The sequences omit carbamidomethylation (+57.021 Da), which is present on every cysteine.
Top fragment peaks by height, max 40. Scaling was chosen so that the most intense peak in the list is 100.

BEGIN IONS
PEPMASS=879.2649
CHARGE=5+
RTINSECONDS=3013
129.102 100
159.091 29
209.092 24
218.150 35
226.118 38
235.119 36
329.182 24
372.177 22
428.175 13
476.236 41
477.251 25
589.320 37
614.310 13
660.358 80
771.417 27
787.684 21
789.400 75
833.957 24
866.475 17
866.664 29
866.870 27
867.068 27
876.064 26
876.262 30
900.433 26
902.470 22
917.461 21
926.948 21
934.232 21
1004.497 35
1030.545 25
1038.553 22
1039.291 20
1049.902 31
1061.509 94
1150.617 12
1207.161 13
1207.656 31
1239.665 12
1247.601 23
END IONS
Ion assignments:
- 129.10: y1-H2O
- 1061.51: y10
- 660.36: y6
- 789.40: y7
- 476.24: y4
- 226.12: b2-NH3
- 589.32: y5
- 235.12: internal PH
- 218.15: y2
- 1004.50: y9
- 1207.66: y21++ 13C
- 159.09: immonium W
- 900.43: y8-NH3
- 477.25: b4
- 329.18: y3-H2O
- 1247.60: y11
- 372.18: internal PHH
- 917.46: y8
- 1207.16: y21++
- 614.31: b5
- 1150.62: y20++
Ranking:
  KNPHHSQWGDM(ox)KLYLKLQIVKRSLEVWGSQEALEEAK	very likely
PTMs: oxidation on M11 | Intensity explained: 65% | From protein: DNA repair protein complementing XP-A cells (XPA, P23025) | Organism: Homo sapiens | Neutral mass: 4391.288 Da | Stretches of unproven order: K1-H4, S6-K16, Q18-V26, A36-K37

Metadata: Sample: Homo sapiens. Cleaved with trypsin. Precursor fragmentation: HCD.